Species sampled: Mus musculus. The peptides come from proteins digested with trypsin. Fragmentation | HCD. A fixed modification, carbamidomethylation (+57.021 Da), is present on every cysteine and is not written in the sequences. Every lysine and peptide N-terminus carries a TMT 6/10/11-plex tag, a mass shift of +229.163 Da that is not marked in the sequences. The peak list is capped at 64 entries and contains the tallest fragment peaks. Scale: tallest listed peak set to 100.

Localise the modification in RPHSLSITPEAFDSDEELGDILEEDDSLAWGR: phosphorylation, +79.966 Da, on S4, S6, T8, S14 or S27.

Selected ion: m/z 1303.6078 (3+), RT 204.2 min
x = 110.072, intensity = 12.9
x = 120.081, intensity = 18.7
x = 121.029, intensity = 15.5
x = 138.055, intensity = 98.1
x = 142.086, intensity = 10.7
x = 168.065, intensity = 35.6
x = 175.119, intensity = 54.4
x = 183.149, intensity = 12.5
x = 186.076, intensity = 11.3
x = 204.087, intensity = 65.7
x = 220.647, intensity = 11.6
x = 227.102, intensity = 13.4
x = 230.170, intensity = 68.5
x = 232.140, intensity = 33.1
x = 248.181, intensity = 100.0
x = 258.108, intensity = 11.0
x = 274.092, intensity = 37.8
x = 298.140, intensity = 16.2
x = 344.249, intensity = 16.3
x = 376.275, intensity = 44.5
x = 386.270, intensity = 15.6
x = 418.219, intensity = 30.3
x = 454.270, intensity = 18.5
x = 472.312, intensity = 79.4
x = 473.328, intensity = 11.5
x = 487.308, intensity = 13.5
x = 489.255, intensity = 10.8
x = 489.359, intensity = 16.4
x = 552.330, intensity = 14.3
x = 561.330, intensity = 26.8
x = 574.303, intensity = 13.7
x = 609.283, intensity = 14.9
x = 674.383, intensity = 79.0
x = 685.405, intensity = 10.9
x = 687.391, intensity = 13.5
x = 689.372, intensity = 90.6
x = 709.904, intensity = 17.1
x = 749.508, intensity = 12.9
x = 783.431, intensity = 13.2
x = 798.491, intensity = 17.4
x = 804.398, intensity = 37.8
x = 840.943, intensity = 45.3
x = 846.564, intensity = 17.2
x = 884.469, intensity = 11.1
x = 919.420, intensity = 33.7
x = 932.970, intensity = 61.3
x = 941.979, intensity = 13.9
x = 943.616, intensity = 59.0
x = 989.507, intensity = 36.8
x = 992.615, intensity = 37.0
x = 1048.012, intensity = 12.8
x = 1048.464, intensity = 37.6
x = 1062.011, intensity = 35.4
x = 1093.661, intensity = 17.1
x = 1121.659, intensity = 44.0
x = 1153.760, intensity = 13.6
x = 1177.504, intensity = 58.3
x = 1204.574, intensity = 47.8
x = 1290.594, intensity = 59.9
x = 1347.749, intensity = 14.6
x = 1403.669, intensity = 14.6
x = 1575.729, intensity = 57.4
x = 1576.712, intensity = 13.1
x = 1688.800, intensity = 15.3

Answer: S14 (RPHSLSITPEAFDS[+79.9663]DEELGDILEEDDSLAWGR). Fits S14, not T8: b10++ at 674.383, b13++ at 840.943 and b8 at 1121.659. When tested against b10++ at 674.383, b13++ at 840.943 and b8 at 1121.659, the placement at S14 holds and the placement at S6 does not. A fit to b10++ at 674.383, b13++ at 840.943 and b8 at 1121.659 is obtained with S14 and not with S4.

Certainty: confident
Matched peaks:
m/z 110.072: imm(H)
m/z 120.081: imm(F)
m/z 175.119: y1
m/z 227.102: internal PE
m/z 230.170: cleaved tag
m/z 232.140: y2
m/z 298.140: internal PEA
m/z 386.270: b1
m/z 418.219: y3
m/z 454.270: b6++
m/z 489.255: y4
m/z 552.330: b8-H2O++
m/z 561.330: b8++
m/z 674.383: b10++
m/z 689.372: y6
m/z 709.904: b11++
m/z 783.431: b12++
m/z 804.398: y7
m/z 840.943: b13++
m/z 919.420: y8
m/z 932.970: b15-H3PO4++
m/z 1048.464: y9
m/z 1062.011: b17-H3PO4++
m/z 1093.661: a8
m/z 1121.659: b8
m/z 1177.504: y10
m/z 1204.574: b20-H3PO4++
m/z 1290.594: y11
m/z 1347.749: b10
m/z 1403.669: y12
m/z 1575.729: y14
m/z 1688.800: y15